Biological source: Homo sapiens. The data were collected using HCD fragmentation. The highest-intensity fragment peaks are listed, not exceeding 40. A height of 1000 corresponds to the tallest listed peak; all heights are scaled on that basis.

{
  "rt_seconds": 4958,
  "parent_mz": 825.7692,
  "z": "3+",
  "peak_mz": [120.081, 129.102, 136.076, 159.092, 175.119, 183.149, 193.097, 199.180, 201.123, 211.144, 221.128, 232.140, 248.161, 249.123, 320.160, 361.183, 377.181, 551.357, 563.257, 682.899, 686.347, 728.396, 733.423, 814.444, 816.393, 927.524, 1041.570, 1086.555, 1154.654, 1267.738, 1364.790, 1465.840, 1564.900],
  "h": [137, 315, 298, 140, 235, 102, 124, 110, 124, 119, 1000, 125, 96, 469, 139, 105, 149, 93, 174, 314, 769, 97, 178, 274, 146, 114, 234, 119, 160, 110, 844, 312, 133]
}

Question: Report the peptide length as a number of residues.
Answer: Residues: 23.

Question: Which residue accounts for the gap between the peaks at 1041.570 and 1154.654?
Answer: The spacing of 113.084 matches leucine or isoleucine (L/I), whose residue mass is 113.084.

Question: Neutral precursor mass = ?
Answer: 2474.286 Da. Working: subtract the proton mass 1.00728 from the m/z, then multiply by 3.

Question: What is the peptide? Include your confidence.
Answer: TFAGYGNAEVTPLLNLKPVEEGR (confidence 99%)

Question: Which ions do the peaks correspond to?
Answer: 175.119 = y1; 232.140 = y2; 361.183 = y3; 686.347 = y6; 814.444 = y7; 927.524 = y8; 1041.570 = y9; 1154.654 = y10; 1267.738 = y11; 1364.790 = y12; 682.899 = y12^2+; 1465.840 = y13; 733.423 = y13^2+; 1564.900 = y14; 249.123 = b2; 320.160 = b3; 377.181 = b4; 221.128 = a2; 183.149 = int(PL-CO); 201.123 = int(VT); 211.144 = int(PL); 551.357 = int(PLLNL); 120.081 = Imm-F; 136.076 = Imm-Y

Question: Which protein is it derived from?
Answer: Survival of motor neuron-related-splicing factor 30 (SMNDC1, O75940), residues 107 to 129.

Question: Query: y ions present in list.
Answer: y1, y2, y3, y6, y7, y8, y9, y10, y11, y12, y13 and y14.

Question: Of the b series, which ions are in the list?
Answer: b2, b3 and b4.

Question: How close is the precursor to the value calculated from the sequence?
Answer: Taking 825.7675 as the calculated m/z, the error equals +2.1 ppm.